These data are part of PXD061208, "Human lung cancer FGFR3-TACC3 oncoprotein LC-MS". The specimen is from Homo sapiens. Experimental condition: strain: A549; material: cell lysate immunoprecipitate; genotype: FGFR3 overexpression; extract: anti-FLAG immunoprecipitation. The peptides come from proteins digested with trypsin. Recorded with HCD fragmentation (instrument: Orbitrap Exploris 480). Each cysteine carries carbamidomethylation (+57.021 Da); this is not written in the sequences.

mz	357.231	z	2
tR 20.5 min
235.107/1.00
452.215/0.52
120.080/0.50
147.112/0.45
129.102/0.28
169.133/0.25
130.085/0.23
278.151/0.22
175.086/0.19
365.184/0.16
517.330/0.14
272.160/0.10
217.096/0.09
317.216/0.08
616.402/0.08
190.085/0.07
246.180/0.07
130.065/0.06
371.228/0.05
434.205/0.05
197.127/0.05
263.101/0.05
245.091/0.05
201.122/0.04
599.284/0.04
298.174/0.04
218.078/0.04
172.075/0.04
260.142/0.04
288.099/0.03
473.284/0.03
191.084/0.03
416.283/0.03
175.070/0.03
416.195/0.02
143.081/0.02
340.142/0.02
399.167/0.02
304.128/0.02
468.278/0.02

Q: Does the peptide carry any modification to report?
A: Negative.

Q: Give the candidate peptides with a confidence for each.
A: PVTVAVK
Estimated confidence: 0.99
Competing matches: -

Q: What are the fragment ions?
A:
ion	m/z
y1-H2O	129.102
y1-NH3	130.085
y1	147.112
a2	169.133
b2	197.127
y2	246.180
internal TVA	272.160
b3	298.174
y3	317.216
internal VTVA	371.228
y4	416.283
b5	468.278
y5	517.330
y6	616.402

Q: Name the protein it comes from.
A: Fibroblast growth factor receptor 3 (FGFR3, P22607), residues 502 to 508.

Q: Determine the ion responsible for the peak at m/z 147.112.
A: The peak at m/z 147.112 is the ion y1, which here means the last residue (K), charge 1+.

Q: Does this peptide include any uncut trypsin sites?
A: No missed sites.